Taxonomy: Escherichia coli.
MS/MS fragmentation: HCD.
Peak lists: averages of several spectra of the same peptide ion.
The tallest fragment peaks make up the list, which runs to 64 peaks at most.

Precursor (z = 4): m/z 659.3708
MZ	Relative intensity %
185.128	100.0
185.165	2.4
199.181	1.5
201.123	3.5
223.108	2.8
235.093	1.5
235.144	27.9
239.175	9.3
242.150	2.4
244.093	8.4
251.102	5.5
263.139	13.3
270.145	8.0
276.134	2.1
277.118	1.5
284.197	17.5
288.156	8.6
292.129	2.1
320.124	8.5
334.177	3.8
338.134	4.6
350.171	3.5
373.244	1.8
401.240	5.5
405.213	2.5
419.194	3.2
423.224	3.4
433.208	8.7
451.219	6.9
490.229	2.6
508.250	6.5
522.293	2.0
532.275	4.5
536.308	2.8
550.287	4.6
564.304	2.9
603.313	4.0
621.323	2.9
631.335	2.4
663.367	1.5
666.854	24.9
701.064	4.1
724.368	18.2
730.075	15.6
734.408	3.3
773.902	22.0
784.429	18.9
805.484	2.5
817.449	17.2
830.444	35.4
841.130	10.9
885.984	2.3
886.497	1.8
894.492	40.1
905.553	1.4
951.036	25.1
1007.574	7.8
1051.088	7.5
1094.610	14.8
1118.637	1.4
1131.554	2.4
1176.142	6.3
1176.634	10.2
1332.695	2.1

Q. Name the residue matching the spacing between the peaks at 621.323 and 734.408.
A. With a residue mass of 113.084, leucine or isoleucine (L/I) matches the gap of 113.085.

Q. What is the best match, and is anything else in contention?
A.
1. IAVYSSLIKLVDAINQLREGFER 0.99

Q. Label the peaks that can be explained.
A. y4 508.250 | y10^2+ 631.335 | y11 +A 1332.695 | y11^2+ 666.854 | y12^2+ +D 724.368 | y13^2+ +V 773.902 | y14^2+ +L 830.444 | y15^2+ +K 894.492 | y16^2+ +I 951.036 | y17^2+ +L 1007.574 | y18^2+ +S 1051.088 | y18^3+ 701.064 | y19^2+ +S 1094.610 | y19^3+ 730.075 | y20^2+ +Y 1176.142 | y20^3+ 784.429 | y21^3+ +V 817.449 | y22^3+ +A 841.130 | b2 +IA 185.128 | b3 +V 284.197 | b6 +YSS 621.323 | b7 +L 734.408 | y9-17 1131.554 | y15-17^2+ 885.984 | b6-18 603.313 | SL internal 201.123 | YS-28 internal 223.108 | VY-28 internal 235.144 | QL internal 242.150 | YS internal 251.102 | VY internal 263.139 | SSL-18 internal 270.145 | FE internal 277.118 | SSL internal 288.156 | YSS-18 internal 320.124 | AVY internal 334.177 | YSS internal 338.134 | VYS internal 350.171 | SSLI internal 401.240 | YSSL internal 451.219 | y15-17^2+ isotope 886.497 | y20^2+ isotope 1176.634

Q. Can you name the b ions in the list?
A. b2, b3, b6 and b7.

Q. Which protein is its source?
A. Aspartate ammonia-lyase (aspA, P0AC38), residues 154 to 176.

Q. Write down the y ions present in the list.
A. y4, y10, y11, y12, y13, y14, y15, y16, y17, y18, y19, y20, y21 and y22.